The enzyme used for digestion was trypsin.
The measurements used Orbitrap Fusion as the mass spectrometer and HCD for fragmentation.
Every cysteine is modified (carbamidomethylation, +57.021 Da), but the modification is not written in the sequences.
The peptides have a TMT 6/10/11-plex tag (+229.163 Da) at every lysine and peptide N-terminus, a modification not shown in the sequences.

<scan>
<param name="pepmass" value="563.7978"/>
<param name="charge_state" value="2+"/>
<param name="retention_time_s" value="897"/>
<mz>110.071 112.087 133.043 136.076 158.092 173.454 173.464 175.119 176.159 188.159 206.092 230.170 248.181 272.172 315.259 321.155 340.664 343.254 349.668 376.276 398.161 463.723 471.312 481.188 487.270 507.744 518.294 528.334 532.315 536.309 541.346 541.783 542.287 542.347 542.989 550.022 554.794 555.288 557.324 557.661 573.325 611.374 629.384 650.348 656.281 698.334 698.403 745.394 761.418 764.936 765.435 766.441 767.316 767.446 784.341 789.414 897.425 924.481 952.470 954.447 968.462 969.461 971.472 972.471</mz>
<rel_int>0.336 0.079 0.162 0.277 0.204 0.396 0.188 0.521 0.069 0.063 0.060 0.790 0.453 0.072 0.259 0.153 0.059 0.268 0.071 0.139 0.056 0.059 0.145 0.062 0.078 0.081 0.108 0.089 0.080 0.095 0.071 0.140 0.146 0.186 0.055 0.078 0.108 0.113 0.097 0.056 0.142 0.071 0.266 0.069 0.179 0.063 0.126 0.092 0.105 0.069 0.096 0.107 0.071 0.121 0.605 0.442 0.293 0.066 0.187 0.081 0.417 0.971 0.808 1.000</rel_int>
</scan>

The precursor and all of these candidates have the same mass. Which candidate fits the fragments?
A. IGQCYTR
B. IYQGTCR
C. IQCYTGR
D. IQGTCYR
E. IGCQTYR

Best fit: D

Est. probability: 99%
Ions assigned: imm. R-NH3 112.09; imm. C(cam) 133.04; imm. Y 136.08; y1-NH3 158.09; y1 175.12; whole tag 230.17; a1 315.26; y2-NH3 321.16; b1 343.25; b2 471.31; y3-NH3 481.19; b3 528.33; p-H2O^2+ 554.79; p-NH3^2+ 555.29; b4-H2O 611.37; b4 629.38; y5 656.28; a5 761.42; y6-NH3 767.32; y6 784.34; b5 789.41; a6 924.48; b6 952.47